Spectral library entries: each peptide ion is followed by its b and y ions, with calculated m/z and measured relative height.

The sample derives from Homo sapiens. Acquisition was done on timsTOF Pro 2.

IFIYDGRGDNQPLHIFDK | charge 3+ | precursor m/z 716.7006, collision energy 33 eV
261.160 94 b(2)
374.244 34 b(3)
409.208 39 y(3)
435.248 62 y(7)(2+)
522.292 28 y(4)
556.298 53 y(9)(2+)
576.278 52 b(10)(2+)
659.351 76 y(5)
748.884 51 y(13)(2+)
772.435 28 y(6)
806.397 72 y(14)(2+)
813.905 40 b(14)(2+)
869.488 34 y(7)
870.447 49 b(15)(2+)
887.929 100 y(15)(2+)
944.471 94 y(16)(2+)
997.547 22 y(8)
1001.495 40 b(17)(2+)
1018.005 41 y(17)(2+)
1037.505 60 b(9)
1111.589 21 y(9)
1151.548 4 b(10)
1489.743 15 b(13)

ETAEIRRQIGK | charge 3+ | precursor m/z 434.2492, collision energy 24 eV
231.098 36 b(2)
317.218 42 y(3)
435.785 61 y(7)(2+)
500.307 38 y(8)(2+)
535.825 100 y(9)(2+)
577.817 40 b(10)(2+)
586.349 94 y(10)(2+)

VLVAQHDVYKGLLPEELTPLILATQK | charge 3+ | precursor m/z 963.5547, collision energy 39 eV
376.219 37 y(3)
492.808 77 y(9)(2+)
511.324 61 b(5)
560.340 55 y(5)
605.833 49 b(11)(2+)
648.383 40 b(6)
662.375 32 b(12)(2+)
673.424 38 y(6)
718.917 75 b(13)(2+)
726.919 100 y(13)(2+)
763.410 19 b(7)
767.443 51 b(14)(2+)
783.461 35 y(14)(2+)
831.964 50 b(15)(2+)
862.478 21 b(8)
883.561 61 y(8)
896.486 48 b(16)(2+)
932.561 42 y(17)(2+)
953.028 44 b(17)(2+)
984.609 37 y(9)
1003.552 54 b(18)(2+)
1025.542 32 b(9)
1063.627 59 y(19)(2+)
1097.693 19 y(10)
1108.620 28 b(20)(2+)
1121.141 48 y(20)(2+)
1153.636 40 b(10)
1189.670 49 y(21)(2+)
1226.735 31 y(11)
1257.223 44 b(23)(2+)
1323.742 31 b(12)
1355.778 26 y(12)
1452.831 13 y(13)

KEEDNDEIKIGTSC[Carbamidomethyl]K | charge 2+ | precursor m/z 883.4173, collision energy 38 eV
502.214 45 b(4)
616.257 58 b(5)
731.284 100 b(6)
973.411 55 b(8)
1101.506 61 b(9)

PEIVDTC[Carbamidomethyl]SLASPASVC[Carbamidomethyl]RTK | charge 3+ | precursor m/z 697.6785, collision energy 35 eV
227.103 42 b(2)
340.187 24 b(3)
375.700 21 y(6)(2+)
404.262 28 y(3)
411.219 19 y(7)(2+)
439.255 26 b(4)
459.745 68 y(8)(2+)
503.261 30 y(9)(2+)
538.779 24 y(10)(2+)
554.282 31 b(5)
564.292 19 y(4)
595.322 37 y(11)(2+)
638.838 41 y(12)(2+)
655.330 15 b(6)
663.361 21 y(5)
718.853 22 y(13)(2+)
750.393 60 y(6)
769.377 5 y(14)(2+)
815.360 11 b(7)
821.430 29 y(7)
826.890 47 y(15)(2+)
876.424 58 y(16)(2+)
902.392 30 b(8)
918.483 100 y(8)
932.966 93 y(17)(2+)
997.488 41 y(18)(2+)
1005.515 48 y(9)
1015.477 21 b(9)
1076.552 40 y(10)
1086.514 23 b(10)
1173.546 13 b(11)
1189.636 11 y(11)
1276.668 25 y(12)
1341.635 9 b(13)
1436.698 8 y(13)

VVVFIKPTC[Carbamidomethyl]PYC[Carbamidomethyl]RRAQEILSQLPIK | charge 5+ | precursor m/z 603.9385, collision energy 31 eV
298.213 74 b(3)
357.250 54 y(3)
571.326 88 b(10)(2+)
620.369 100 y(11)(2+)
652.857 40 b(11)(2+)
685.424 47 y(6)
911.592 42 y(8)
988.521 37 b(16)(2+)
1044.591 6 b(9)
1109.585 51 b(18)(2+)
1166.127 36 b(19)(2+)

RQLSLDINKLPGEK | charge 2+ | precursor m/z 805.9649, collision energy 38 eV
276.155 60 y(2)
430.230 55 y(4)
543.314 44 y(5)
713.394 55 b(6)
785.452 65 y(7)
898.536 53 y(8)
940.521 7 b(8)
1068.616 100 b(9)
1181.700 50 b(10)